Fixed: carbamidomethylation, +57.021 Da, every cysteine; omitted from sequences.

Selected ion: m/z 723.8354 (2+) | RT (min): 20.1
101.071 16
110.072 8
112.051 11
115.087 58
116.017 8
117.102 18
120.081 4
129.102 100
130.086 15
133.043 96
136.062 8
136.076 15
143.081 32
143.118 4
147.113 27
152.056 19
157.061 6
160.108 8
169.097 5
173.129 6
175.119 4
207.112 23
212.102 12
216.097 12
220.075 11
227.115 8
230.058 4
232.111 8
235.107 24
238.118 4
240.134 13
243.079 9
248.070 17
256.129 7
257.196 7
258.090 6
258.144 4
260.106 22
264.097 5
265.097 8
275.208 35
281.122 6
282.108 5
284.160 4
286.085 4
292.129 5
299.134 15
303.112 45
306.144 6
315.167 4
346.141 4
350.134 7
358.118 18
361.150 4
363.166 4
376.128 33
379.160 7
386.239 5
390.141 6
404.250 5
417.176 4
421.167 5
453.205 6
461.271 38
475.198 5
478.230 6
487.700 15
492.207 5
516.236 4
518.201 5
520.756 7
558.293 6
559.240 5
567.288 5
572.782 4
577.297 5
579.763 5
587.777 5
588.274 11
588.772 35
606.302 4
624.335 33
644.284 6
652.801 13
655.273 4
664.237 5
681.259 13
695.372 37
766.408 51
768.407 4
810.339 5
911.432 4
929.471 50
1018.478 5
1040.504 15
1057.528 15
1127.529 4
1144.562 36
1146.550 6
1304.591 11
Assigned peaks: 147.113 y1 +K, 275.208 y2 +K, 404.250 y3 +E, 461.271 y4 +G, 624.335 y5 +Y, 695.372 y6 +A, 766.408 y7 +A, 929.471 y8 +Y, 1057.528 y9 +Q, 1144.562 y10 +S, 572.782 y10²⁺, 1304.591 y11 +C, 652.801 y11²⁺, 143.081 b1 +[Carbamyl]-V, 303.112 b2 +C, 390.141 b3 +S, 518.201 b4 +Q, 681.259 b5 +Y, 129.102 y1-H2O, 130.086 y1-NH3, 257.196 y2-H2O, 386.239 y3-H2O, 1040.504 y9-NH3, 520.756 y9-NH3²⁺, 1127.529 y10-NH3, 644.284 y11-NH3²⁺, 664.237 b5-NH3, 115.087 a1, 207.112 int(YA-CO), 216.097 int(SQ), 220.075 int(CS-CO), 230.058 int(CS-H2O), 235.107 int(YA), 240.134 int(EK-H2O), 248.070 int(CS), 258.144 int(EK), 292.129 int(QY), 306.144 int(YAA), 315.167 int(GEK), 350.134 int(YGE), 358.118 int(CSQ-H2O), 361.150 int(SQY-H2O), 363.166 int(QYA), 376.128 int(CSQ), 379.160 int(SQY), 478.230 int(YGEK), 101.071 immonium Q, 133.043 immonium C(cam), 136.076 immonium Y
Peptide: [Carbamyl]-VCSQYAAYGEKK
Conf.: confident, 99%
Other possibilities: none found
PTMs: carbamylation on the N-terminus; Chemical formula: C62H95N17O21S; Mass error: -3.2 ppm; Observed mass: 1445.656 Da; Stretches of unproven order: none

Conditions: Species of origin: Homo sapiens. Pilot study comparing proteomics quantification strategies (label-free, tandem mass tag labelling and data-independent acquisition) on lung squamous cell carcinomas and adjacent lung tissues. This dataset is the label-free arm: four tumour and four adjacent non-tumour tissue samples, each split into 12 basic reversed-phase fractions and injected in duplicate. Recorded for this sample: material: lung tissue; clinical group: adjacent non-tumor lung; method: label-free LC-MS/MS, Q Exactive, basic reversed-phase fractionation; fraction: bRPLC fraction 05. Protein digestion was performed with trypsin. Fragmentation by HCD.